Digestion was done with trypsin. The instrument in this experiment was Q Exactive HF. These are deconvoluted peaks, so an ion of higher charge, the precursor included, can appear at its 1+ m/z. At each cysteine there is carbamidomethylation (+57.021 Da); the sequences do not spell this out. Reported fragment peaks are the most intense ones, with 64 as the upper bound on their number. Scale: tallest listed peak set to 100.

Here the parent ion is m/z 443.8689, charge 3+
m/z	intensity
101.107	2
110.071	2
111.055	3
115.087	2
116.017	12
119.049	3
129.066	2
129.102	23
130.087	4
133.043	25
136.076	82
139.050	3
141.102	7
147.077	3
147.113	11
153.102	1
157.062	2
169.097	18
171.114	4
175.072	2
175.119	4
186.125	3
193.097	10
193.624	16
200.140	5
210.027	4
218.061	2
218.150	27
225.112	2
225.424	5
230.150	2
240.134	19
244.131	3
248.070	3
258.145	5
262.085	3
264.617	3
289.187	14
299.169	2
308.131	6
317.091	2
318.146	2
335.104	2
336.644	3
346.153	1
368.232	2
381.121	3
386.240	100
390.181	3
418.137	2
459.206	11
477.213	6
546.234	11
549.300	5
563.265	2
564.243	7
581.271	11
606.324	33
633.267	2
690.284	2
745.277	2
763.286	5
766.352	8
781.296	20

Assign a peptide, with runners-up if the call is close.
1. KTCSSCGYPAAK - almost certain

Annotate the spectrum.
147.11: y1
218.15: y2
289.19: y3
386.24: y4
193.62: y4++
549.30: y5
606.32: y6
766.35: y7
230.15: b2
390.18: b3
477.21: b4
564.24: b5
781.30: b7
129.10: y1-H2O
130.09: y1-NH3
200.14: y2-H2O
368.23: y4-H2O
459.21: b4-H2O
546.23: b5-H2O
763.29: b7-H2O
101.11: a1
141.10: int. PA-CO
147.08: int. SS-CO
157.06: int. SS-H2O
169.10: int. PA
175.07: int. SS
218.06: int. CG
240.13: int. PAA
248.07: int. CS
262.09: int. TC
317.09: int. CSS-H2O
318.15: int. GYP
335.10: int. CSS
381.12: int. CGY
133.04: imm. C(cam)
136.08: imm. Y

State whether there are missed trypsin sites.
Yes; the enzyme missed 1, after K1.

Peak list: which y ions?
y1, y2, y3, y4, y5, y6 and y7.

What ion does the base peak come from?
Identity of m/z 386.240: y4 - the last 4 residues (PAAK), charge 1+.